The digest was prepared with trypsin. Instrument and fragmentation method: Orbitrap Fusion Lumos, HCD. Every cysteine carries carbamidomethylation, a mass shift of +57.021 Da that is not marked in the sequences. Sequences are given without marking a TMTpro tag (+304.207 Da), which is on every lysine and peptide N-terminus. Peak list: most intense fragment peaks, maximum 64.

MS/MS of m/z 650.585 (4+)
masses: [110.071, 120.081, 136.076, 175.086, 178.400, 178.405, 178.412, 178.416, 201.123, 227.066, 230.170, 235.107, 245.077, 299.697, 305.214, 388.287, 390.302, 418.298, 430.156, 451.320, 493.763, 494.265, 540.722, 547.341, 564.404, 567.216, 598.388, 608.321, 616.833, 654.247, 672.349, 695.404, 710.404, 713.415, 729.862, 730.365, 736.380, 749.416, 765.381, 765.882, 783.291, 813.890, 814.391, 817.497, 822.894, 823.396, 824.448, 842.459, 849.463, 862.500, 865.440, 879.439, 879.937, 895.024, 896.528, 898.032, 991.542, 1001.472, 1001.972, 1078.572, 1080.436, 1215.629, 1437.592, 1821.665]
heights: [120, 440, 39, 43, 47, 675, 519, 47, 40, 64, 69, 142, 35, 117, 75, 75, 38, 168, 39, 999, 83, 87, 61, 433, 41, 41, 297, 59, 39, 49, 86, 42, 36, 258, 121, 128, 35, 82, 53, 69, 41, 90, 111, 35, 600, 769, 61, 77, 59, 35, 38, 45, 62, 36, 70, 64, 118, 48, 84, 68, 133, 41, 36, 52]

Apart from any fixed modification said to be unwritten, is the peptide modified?
Yes, the peptide bears oxidation on W3.

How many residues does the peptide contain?
16 residues in total.

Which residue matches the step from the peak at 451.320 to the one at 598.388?
For a gap of 147.068, the match is phenylalanine (F), with residue mass 147.068.

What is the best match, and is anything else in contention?
1. IEW[Oxidation]LESHQDADIEDFK [90%]

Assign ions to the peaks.
451.320 (y1), 598.388 (y2), 299.697 (y2++), 713.415 (y3), 842.459 (y4), 418.298 (b1), 547.341 (b2), 749.416 (b3), 862.500 (b4), 991.542 (b5), 1078.572 (b6), 1215.629 (b7), 608.321 (b7++), 672.349 (b8++), 729.862 (b9++), 765.381 (b10++), 822.894 (b11++), 879.439 (b12++), 1001.472 (b14++), 695.404 (y3-H2O), 824.448 (y4-H2O), 813.890 (b11-H2O++), 390.302 (a1), 227.066 (int ED-H2O), 245.077 (int ED), 430.156 (int QDAD), 110.071 (H immonium), 120.081 (F immonium), 305.214 (tag ion), 730.365 (b9++ M+1), 765.882 (b10++ M+1), 814.391 (b11-H2O++ M+1), 823.396 (b11++ M+1), 879.937 (b12++ M+1), 1001.972 (b14++ M+1)

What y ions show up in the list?
y1, y2, y3 and y4.